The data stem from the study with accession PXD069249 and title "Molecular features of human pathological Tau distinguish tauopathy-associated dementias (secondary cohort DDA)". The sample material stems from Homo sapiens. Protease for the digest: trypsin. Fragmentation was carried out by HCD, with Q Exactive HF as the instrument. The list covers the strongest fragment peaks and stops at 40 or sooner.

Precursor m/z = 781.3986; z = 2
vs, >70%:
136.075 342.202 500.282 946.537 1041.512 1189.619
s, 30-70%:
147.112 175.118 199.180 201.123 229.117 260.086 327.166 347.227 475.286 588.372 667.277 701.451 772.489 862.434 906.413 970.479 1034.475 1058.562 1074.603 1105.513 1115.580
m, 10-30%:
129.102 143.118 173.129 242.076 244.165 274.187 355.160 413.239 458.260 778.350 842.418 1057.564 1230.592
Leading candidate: GDSIDQC[+71.0371]ALIQSIK [confident]
Modifications: propionamide on C7
Formula: C65H112N18O24S
Monoisotopic mass: 1560.7818 Da
Precursor mass error: +0.6 ppm
Bond coverage: 10 of 13
Protein match: Collagen alpha-3(VI) chain (COL6A3, P12111)
Measured neutral mass: 1560.783 Da
Order not shown by the fragments: G1-S3, S12-I13
Ion assignments: y1-H2O at 129.10; y1 at 147.11; b3-H2O at 242.08; b3 at 260.09; y3 at 347.23; b4-H2O at 355.16; y4-NH3 at 458.26; y4 at 475.29; y5 at 588.37; y6 at 701.45; y7 at 772.49; y8 at 946.54; y9-NH3 at 1057.56; y9 at 1074.60; y10 at 1189.62